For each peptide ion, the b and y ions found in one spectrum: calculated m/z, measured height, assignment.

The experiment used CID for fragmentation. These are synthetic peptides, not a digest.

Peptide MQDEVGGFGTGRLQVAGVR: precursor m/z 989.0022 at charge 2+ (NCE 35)
331.209=1 (y3)
375.133=1 (b3)
402.246=2 (y4)
478.293=1 (y9++)
501.314=3 (y5)
504.176=2 (b4)
557.328=2 (y11++)
603.244=1 (b5)
618.277=1 (b12++)
629.373=4 (y6)
630.862=3 (y12++)
659.373=4 (y13++)
660.266=1 (b6)
687.884=6 (y14++)
717.287=1 (b7)
737.418=24 (y15++)
742.457=8 (y7)
788.383=2 (b15++)
801.939=100 (y16++)
823.901=3 (b16++)
852.412=1 (b17++)
859.453=12 (y17++)
864.356=3 (b8)
898.558=4 (y8)
901.946=3 (b18++)
921.377=3 (b9)
923.482=6 (y18++)
955.580=5 (y9)
1022.425=1 (b10)
1056.627=2 (y10)
1079.446=1 (b11)
1113.649=2 (y11)
1235.547=5 (b12)
1260.717=1 (y12)
1317.739=1 (y13)
1348.631=2 (b13)
1374.760=2 (y14)
1473.828=1 (y15)
1476.690=4 (b14)
1575.758=3 (b15)
1602.871=1 (y16)
1646.796=2 (b16)
1703.817=3 (b17)
1717.898=1 (y17)
1802.885=9 (b18)

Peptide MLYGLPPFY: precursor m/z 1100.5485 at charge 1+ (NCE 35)
329.150=1 (y2)
408.195=1 (b3)
426.202=3 (y3)
465.217=1 (b4)
523.255=100 (y4)
578.301=1 (b5)
636.339=1 (y5)
675.353=3 (b6)
693.361=1 (y6)
772.406=1 (b7)
856.424=4 (y7)
919.475=12 (b8)
969.508=1 (y8)

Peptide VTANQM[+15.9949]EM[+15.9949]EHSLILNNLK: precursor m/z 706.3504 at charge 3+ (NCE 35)
201.123=4 (b2)
260.197=3 (y2)
272.160=2 (b3)
357.729=2 (y6++)
374.240=2 (y3)
386.203=7 (b4)
414.271=2 (y7++)
488.283=11 (y4)
514.262=8 (b5)
526.317=11 (y9++)
590.838=8 (y10++)
601.367=22 (y5)
602.242=13 (b10++)
645.758=11 (b11++)
661.297=9 (b6)
664.356=31 (y11++)
702.300=1 (b12++)
714.451=23 (y6)
728.877=34 (y12++)
790.340=4 (b7)
802.395=58 (y13++)
815.384=4 (b14++)
827.535=9 (y7)
866.424=37 (y14++)
872.406=5 (b15++)
914.567=18 (y8)
923.445=92 (y15++)
929.427=13 (b16++)
958.964=100 (y16++)
1009.488=23 (y17++)
1051.626=2 (y9)
1066.418=2 (b9)
1180.668=1 (y10)
1203.477=1 (b10)
1327.704=1 (y11)
1403.593=1 (b12)
1456.746=1 (y12)

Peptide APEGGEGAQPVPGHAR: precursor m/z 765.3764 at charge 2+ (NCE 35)
246.156=3 (y2)
298.140=1 (b3)
355.161=2 (b4)
383.215=3 (y3)
412.183=2 (b5)
440.236=2 (y4)
495.267=1 (y10++)
537.289=100 (y5)
541.225=9 (b6)
588.299=2 (y12++)
598.247=2 (b7)
616.810=12 (y13++)
636.358=6 (y6)
669.284=10 (b8)
678.321=2 (b15++)
681.331=7 (y14++)
729.858=10 (y15++)
733.410=90 (y7)
797.342=26 (b9)
861.469=10 (y8)
894.395=2 (b10)
932.506=5 (y9)
989.528=18 (y10)
993.464=44 (b11)
1090.516=1 (b12)
1118.570=3 (y11)
1147.538=1 (b13)
1175.592=1 (y12)
1232.613=6 (y13)
1284.597=4 (b14)
1355.634=3 (b15)
1361.656=2 (y14)

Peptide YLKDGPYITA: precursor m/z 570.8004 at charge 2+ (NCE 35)
191.103=36 (y2)
277.155=26 (b2)
304.187=5 (y3)
337.679=1 (b6++)
405.250=14 (b3)
419.211=2 (b7++)
432.727=1 (y8++)
467.250=1 (y4)
475.753=20 (b8++)
489.269=1 (y9++)
520.277=6 (b4)
526.277=100 (b9++)
564.303=6 (y5)
577.298=3 (b5)
621.324=7 (y6)
674.351=8 (b6)
736.351=9 (y7)
837.414=22 (b7)
864.446=89 (y8)
950.498=100 (b8)
977.530=3 (y9)
1051.546=1 (b9)

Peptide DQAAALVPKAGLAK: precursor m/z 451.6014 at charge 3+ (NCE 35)
147.113=1 (y1)
166.121=1 (y3++)
194.631=1 (y4++)
218.150=1 (y2)
230.150=1 (y5++)
244.093=13 (b2)
294.197=1 (y6++)
315.130=4 (b3)
331.234=1 (y3)
342.724=4 (y7++)
386.167=2 (b4)
388.255=1 (y4)
392.258=6 (y8++)
447.756=1 (b9++)
448.800=1 (y9++)
457.204=1 (b5)
459.293=1 (y5)
483.274=1 (b10++)
484.319=41 (y10++)
519.837=26 (y11++)
555.356=100 (y12++)
568.327=1 (b12++)
570.288=5 (b6)
587.388=2 (y6)
603.846=1 (b13++)
619.385=3 (y13++)
669.357=1 (b7)
684.440=4 (y7)
766.409=1 (b8)
783.509=1 (y8)
894.504=1 (b9)
967.630=1 (y10)
1038.667=1 (y11)
1135.647=1 (b12)

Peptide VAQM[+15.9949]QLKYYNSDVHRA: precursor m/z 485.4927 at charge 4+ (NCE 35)
171.113=7 (b2)
192.111=1 (y3++)
199.775=1 (y5+++)
228.786=1 (y6+++)
241.645=8 (y4++)
246.156=1 (y2)
266.800=1 (y7+++)
299.159=9 (y5++)
299.171=9 (b3)
321.154=1 (y8+++)
342.675=3 (y6++)
375.509=1 (y9+++)
383.215=10 (y3)
399.696=2 (y7++)
408.226=2 (b7++)
418.207=5 (y10+++)
446.207=5 (b4)
455.902=11 (y11+++)
482.283=1 (y4)
489.758=1 (b8++)
498.588=1 (y12+++)
547.600=13 (y13+++)
562.760=8 (y9++)
565.272=1 (b14+++)
571.289=2 (b9++)
574.265=3 (b5)
590.286=100 (y14+++)
597.310=5 (y5)
613.965=95 (y15+++)
617.305=2 (b15+++)
626.807=3 (y10++)
628.311=3 (b10++)
683.349=36 (y11++)
684.342=12 (y6)
687.349=2 (b6)
729.340=7 (b12++)
747.378=2 (y12++)
798.385=2 (y7)
815.444=1 (b7)
820.896=3 (y13++)
961.449=1 (y8)
978.508=1 (b8)
1141.571=1 (b9)

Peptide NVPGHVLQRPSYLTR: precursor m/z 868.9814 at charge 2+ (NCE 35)
276.167=2 (y2)
311.171=2 (b3)
359.206=1 (b7++)
368.193=1 (b4)
389.251=3 (y3)
423.235=1 (b8++)
501.286=2 (b9++)
505.252=5 (b5)
552.314=4 (y4)
567.325=2 (y9++)
593.328=1 (b11++)
604.320=9 (b6)
639.346=4 (y5)
674.860=5 (b12++)
685.389=10 (y11++)
713.899=3 (y12++)
717.404=12 (b7)
731.402=5 (b13++)
736.399=57 (y6)
762.426=100 (y13++)
781.926=5 (b14++)
811.960=16 (y14++)
845.463=6 (b8)
892.500=3 (y7)
1001.564=20 (b9)
1020.559=3 (y8)
1098.617=2 (b10)
1133.643=5 (y9)
1185.649=2 (b11)
1232.711=3 (y10)
1348.712=2 (b12)
1369.770=1 (y11)
1426.791=1 (y12)
1461.796=3 (b13)
1523.844=1 (y13)
1562.844=9 (b14)

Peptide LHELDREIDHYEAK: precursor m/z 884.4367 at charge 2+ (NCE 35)
251.150=2 (b2)
347.193=3 (y3)
380.193=5 (b3)
438.217=1 (y7++)
493.277=1 (b4)
510.256=8 (y4)
561.283=1 (b9++)
580.788=1 (y9++)
608.304=13 (b5)
629.812=18 (b10++)
638.302=1 (y10++)
647.315=58 (y5)
694.844=1 (y11++)
711.344=14 (b11++)
759.365=4 (y12++)
762.342=13 (y6)
764.405=4 (b6)
775.865=71 (b12++)
811.384=47 (b13++)
827.895=4 (y13++)
875.426=72 (y7)
893.448=3 (b7)
1004.468=2 (y8)
1006.532=13 (b8)
1121.559=100 (b9)
1160.569=15 (y9)
1258.617=16 (b10)
1275.596=1 (y10)
1388.680=3 (y11)
1421.681=9 (b11)
1517.723=2 (y12)
1550.723=4 (b12)
1621.760=1 (b13)

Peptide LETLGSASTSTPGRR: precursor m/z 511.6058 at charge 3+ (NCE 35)
166.114=1 (y2++)
175.119=1 (y1)
243.134=22 (b2)
243.151=22 (y4++)
293.675=1 (y5++)
331.220=1 (y2)
337.191=1 (y6++)
344.182=5 (b3)
387.714=1 (y7++)
388.242=1 (y3)
431.230=5 (y8++)
457.266=4 (b4)
466.749=2 (y9++)
485.294=1 (y4)
510.265=1 (y10++)
538.776=44 (y11++)
586.342=1 (y5)
595.318=24 (y12++)
601.319=1 (b6)
645.842=100 (y13++)
672.356=1 (b7)
673.374=1 (y6)
679.849=1 (b14++)
710.363=10 (y14++)
759.388=1 (b8)
774.422=1 (y7)
860.436=1 (b9)
861.454=1 (y8)
932.491=1 (y9)
947.468=1 (b10)
1048.516=1 (b11)

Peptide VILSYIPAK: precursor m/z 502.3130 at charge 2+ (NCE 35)
147.113=1 (y1)
213.160=32 (b2)
218.150=1 (y2)
296.179=1 (y5++)
315.203=8 (y3)
326.244=9 (b3)
396.237=8 (y7++)
413.276=4 (b4)
428.287=5 (y4)
452.779=1 (y8++)
576.339=2 (b5)
591.350=8 (y5)
678.382=26 (y6)
689.423=5 (b6)
786.476=1 (b7)
791.466=100 (y7)
857.513=1 (b8)
904.550=1 (y8)

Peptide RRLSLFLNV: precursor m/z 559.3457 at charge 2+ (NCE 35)
232.129=20 (y2)
257.166=6 (b4++)
313.210=23 (b2)
313.708=23 (b5++)
345.213=8 (y3)
387.243=52 (b6++)
426.294=9 (b3)
443.785=76 (b7++)
492.282=100 (y4)
513.326=9 (b4)
605.366=1 (y5)
626.410=7 (b5)
692.398=2 (y6)
773.478=10 (b6)
805.482=7 (y7)
886.562=14 (b7)
961.583=7 (y8)
1000.605=4 (b8)